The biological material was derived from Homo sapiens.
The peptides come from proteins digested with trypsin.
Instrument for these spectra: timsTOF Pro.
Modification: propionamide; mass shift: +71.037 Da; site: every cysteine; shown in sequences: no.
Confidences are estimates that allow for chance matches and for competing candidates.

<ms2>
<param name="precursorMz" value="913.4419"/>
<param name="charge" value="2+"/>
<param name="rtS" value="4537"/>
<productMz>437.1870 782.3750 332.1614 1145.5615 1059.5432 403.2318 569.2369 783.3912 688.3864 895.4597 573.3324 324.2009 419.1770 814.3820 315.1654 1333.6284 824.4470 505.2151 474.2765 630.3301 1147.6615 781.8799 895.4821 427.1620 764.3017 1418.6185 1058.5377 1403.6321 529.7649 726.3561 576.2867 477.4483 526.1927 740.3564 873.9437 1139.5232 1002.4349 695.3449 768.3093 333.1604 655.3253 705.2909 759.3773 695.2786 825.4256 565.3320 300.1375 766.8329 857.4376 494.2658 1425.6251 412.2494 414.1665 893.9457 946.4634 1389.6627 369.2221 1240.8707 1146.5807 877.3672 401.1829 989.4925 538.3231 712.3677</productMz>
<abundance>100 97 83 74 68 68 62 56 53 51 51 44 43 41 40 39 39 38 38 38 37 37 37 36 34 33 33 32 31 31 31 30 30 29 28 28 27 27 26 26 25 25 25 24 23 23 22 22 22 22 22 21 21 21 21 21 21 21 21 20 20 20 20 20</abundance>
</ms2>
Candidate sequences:
1. YVCMISYAHNVAAQGK (high)
Mods: only the fixed ones | Formula: C80H124N22O23S2 | Monoisotopic mass: 1824.8651 Da | Error: +2.3 ppm | Matched intensity: 36% | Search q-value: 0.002 | From protein: Rab GDP dissociation inhibitor alpha (GDI1, P31150) | Protein positions: 333-348 | Species: Homo sapiens | Precursor neutral mass: 1824.869 Da
Explained peaks:
437.1870	b3
782.3750	y14²⁺
332.1614	internal MIS
1145.5615	y11
403.2318	y4
573.3324	y6
419.1770	b3-H2O
315.1654	y3-NH3
824.4470	y8
474.2765	y5
895.4821	y9
1058.5377	y10
529.7649	y10²⁺
1139.5232	b9
1002.4349	b8
695.3449	y13²⁺